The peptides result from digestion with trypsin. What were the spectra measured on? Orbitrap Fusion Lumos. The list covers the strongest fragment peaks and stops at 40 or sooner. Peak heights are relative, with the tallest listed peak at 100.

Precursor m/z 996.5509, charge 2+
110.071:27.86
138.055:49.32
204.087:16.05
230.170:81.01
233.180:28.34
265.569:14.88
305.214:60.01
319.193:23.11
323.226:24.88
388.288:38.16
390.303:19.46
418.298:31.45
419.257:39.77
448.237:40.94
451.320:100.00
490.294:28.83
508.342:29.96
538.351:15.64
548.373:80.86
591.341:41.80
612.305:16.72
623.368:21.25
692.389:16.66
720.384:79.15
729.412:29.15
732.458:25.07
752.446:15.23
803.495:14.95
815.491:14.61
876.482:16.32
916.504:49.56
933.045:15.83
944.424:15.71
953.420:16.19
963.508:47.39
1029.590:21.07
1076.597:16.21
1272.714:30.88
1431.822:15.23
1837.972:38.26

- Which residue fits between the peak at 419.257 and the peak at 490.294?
  Spacing 71.037 -> alanine (A), residue mass 71.037.

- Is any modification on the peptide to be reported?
  Yes. To be listed: a TMTpro tag on the N-terminus and a TMTpro tag on K12.

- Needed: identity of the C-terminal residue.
  That is lysine (K).

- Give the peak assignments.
  y1 = 451.320; y3 = 729.412; y4 = 876.482; y5 = 963.508; y6 = 1076.597; y8 = 1272.714; b1 = 419.257; b2 = 490.294; b3 = 591.341; b4 = 720.384; b6 = 916.504; b7 = 1029.590; a4 = 692.389; whole tag = 305.214

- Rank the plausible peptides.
  - [TMTpro]-NATEPVISFYDK[TMTpro] (0.99)

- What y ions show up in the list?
  y1, y3, y4, y5, y6 and y8.